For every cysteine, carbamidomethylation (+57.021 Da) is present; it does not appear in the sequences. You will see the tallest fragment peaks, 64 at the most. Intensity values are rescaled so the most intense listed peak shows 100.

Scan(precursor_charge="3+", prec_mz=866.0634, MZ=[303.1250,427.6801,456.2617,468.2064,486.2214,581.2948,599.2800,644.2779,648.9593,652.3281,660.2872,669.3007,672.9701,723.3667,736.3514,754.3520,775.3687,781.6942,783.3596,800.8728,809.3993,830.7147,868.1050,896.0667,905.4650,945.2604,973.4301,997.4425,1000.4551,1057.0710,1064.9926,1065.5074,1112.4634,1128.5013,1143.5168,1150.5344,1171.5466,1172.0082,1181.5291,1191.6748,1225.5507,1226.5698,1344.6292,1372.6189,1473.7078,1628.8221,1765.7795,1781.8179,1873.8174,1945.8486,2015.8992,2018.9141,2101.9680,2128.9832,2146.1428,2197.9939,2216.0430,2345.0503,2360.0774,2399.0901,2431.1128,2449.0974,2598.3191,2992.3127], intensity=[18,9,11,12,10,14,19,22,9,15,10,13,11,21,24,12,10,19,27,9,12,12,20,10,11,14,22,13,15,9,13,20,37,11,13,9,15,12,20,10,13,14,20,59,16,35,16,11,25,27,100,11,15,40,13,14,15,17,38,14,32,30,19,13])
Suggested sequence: FSTFDRDQDLFVQNCAALSSGAF (confidence 99%)
Modified residues: only the fixed ones; Theoretical neutral mass: 2595.1700 Da; Mass error: -0.6 ppm; Explained intensity: 52%; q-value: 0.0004; Protein match: Microfibril-associated glycoprotein 4 (MFAP4, P55083); Protein's organism: Homo sapiens; Observed mass: 2595.168 Da; Order not shown by the fragments: T3-R6, D7-Q8, Q13-C15, S20-G21
Assignments:
ion	m/z
y5	468.2064
y6	581.2948
y7	652.3281
y8	723.3667
y21²⁺	1181.5291
y22	2449.0974
b6	754.3520
b8	997.4425
b9	1112.4634
b10	1225.5507
b11	1372.6189
b12²⁺	736.3514
b15	1873.8174
b17	2015.8992
b18	2128.9832
b18²⁺	1064.9926
b19	2216.0430
b21	2360.0774
b22	2431.1128
y21-NH3	2345.0503
b19-H2O	2197.9939
b20-NH3²⁺	1143.5168
b21-H2O²⁺	1171.5466
b21-NH3²⁺	1172.0082
a11	1344.6292

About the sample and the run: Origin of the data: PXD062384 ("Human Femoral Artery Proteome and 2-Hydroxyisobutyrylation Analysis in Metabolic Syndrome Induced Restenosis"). Taxonomy: Homo sapiens. enzyme=trypsin. Analysis was carried out on timsTOF Pro. Note that fragments of known charge are reported as if singly charged.